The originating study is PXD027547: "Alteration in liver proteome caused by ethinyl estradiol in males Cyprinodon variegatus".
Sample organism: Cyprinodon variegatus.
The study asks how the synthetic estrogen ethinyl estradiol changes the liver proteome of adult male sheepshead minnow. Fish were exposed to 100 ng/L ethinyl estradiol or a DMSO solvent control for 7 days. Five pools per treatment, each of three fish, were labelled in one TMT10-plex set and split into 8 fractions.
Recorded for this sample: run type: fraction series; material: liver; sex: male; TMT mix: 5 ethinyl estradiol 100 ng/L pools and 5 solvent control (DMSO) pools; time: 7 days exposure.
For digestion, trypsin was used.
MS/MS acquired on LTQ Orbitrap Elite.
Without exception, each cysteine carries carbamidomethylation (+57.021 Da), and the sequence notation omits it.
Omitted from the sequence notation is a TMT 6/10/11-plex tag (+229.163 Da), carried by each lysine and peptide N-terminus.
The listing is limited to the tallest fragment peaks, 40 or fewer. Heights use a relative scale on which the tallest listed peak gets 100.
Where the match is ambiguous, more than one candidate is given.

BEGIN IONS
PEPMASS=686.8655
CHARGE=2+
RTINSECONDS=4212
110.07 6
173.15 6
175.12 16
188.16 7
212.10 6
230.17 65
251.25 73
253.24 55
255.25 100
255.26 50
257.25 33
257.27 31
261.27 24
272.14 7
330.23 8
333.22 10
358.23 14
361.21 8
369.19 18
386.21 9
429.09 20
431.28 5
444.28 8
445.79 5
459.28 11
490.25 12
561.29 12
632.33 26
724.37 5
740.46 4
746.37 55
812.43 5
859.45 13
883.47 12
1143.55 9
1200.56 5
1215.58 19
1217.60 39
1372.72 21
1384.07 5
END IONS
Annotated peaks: y1 +R = 175.12 | y3 +PN = 386.21 | y8 = 883.47 | b1 +M = 361.21 | b2 +E = 490.25 | b3 +A = 561.29 | b4 +A = 632.33 | b5 +N = 746.37 | b6 +I = 859.45 | y2-NH3 = 272.14 | y3-NH3 = 369.19 | y6-NH3 = 724.37 | a1 = 333.22 | precursor = 1372.72 | intact tag = 230.17
Match: MEAANIQPNR
ID confidence: 0.99
Other candidates: none
Modified residues: only the fixed ones
Theoretical neutral mass: 1371.7132 Da
Precursor mass error: +2.4 ppm
Cleavages seen: 8 of 9
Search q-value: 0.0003
Protein: PROP1-like PPR domain-containing protein (A0A3Q2E421)
Location: 200-209
Precursor neutral mass: 1371.716 Da
Order not shown by the fragments: P8-N9